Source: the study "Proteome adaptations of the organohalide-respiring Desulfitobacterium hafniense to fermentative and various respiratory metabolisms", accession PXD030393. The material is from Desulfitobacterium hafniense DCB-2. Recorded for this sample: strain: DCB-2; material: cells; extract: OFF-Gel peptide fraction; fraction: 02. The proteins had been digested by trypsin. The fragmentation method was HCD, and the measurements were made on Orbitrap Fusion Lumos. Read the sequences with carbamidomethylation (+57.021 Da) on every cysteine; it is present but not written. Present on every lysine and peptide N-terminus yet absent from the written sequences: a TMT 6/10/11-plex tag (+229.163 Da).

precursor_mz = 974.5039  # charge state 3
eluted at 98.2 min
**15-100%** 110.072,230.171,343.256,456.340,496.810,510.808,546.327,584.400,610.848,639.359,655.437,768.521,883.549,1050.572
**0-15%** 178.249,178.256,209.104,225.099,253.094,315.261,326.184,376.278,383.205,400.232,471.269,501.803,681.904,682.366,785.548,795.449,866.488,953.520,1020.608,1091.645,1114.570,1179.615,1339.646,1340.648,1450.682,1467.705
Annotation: y4 = 400.232 | y5 = 471.269 | y12 = 1114.570 | b1 = 343.256 | b2 = 456.340 | b3 = 584.400 | b4 = 655.437 | b5 = 768.521 | b6 = 883.549 | b7 = 1020.608 | b7²⁺ = 510.808 | b8 = 1091.645 | b8²⁺ = 546.327 | b9²⁺ = 610.848 | b10²⁺ = 639.359 | y3-NH3 = 326.184 | y4-NH3 = 383.205 | y8-CH4SO = 682.366 | y9-CH4SO = 795.449 | y10-CH4SO = 866.488 | y11-CH4SO = 953.520 | y12-CH4SO = 1050.572 | y13-CH4SO = 1179.615 | y14-CH4SO = 1339.646 | y15-CH4SO = 1467.705 | b7-H2O²⁺ = 501.803 | a1 = 315.261 | int HA = 209.104 | int DH-CO = 225.099 | int DH = 253.094 | imm. H = 110.072 | cleaved tag = 230.171 | y14-CH4SO M+1 = 1340.648
Matches:
1) LLQALDHAEGIQCEPSALAGM(ox)AGPAR 99%
Elemental formula: C121[13C]4H206N35[15N]O40S2; Calculated monoisotopic mass: 2920.4738 Da; Backbone bonds with an ion: 13 of 25; Protein: Probable D-serine dehydratase (dsdA, Q24WR0); Position in protein: 371-396; Precursor neutral mass: 2920.490 Da; Residues whose order the peaks leave open: I11-E14, P15-M21, G23-R26